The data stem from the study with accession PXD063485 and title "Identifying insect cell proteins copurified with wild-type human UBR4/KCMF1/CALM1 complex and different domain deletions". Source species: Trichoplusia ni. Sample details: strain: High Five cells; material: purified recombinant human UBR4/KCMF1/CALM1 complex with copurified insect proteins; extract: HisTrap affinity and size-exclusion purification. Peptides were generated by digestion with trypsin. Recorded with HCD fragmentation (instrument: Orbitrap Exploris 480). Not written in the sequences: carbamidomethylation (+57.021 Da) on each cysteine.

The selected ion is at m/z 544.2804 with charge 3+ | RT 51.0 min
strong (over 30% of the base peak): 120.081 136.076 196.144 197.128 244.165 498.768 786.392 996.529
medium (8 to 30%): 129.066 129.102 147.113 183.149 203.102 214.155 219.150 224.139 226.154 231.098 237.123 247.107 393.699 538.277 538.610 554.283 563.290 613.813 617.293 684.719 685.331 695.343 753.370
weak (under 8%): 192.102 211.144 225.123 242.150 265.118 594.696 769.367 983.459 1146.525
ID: QLYTEPLPRCEPK
Estimated probability: 99%
Chemical formula: C72H115N19O22S
Calculated monoisotopic mass: 1629.8185 Da
Precursor mass error: +0.5 ppm
From protein: Saccharopine dehydrogenase-like oxidoreductase (LOC113496382, A0A7E5VSQ4)
Protein's organism: Trichoplusia ni
Neutral mass: 1629.819 Da
Peak assignments:
| m/z | ion |
|---|---|
| 147.113 | y1 |
| 244.165 | y2 |
| 786.392 | y6 |
| 393.699 | y6^2 |
| 996.529 | y8 |
| 498.768 | y8^2 |
| 563.290 | y9^2 |
| 613.813 | y10^2 |
| 695.343 | y11^2 |
| 242.150 | b2 |
| 129.102 | y1-18 |
| 226.154 | y2-18 |
| 769.367 | y6-17 |
| 554.283 | y9-18^2 |
| 224.139 | b2-18 |
| 225.123 | b2-17 |
| 617.293 | b5-18 |
| 685.331 | b11-18^2 |
| 214.155 | a2 |
| 538.277 | precursor-18^3 |
| 183.149 | internal-PL-28 |
| 203.102 | internal-TE-28 |
| 211.144 | internal-PL |
| 231.098 | internal-TE |
| 237.123 | internal-YT-28 |
| 247.107 | internal-YT-18 |
| 265.118 | internal-YT |
| 753.370 | internal-PLPRCE |
| 136.076 | immonium Y |
| 538.610 | precursor-18^3 M+1 |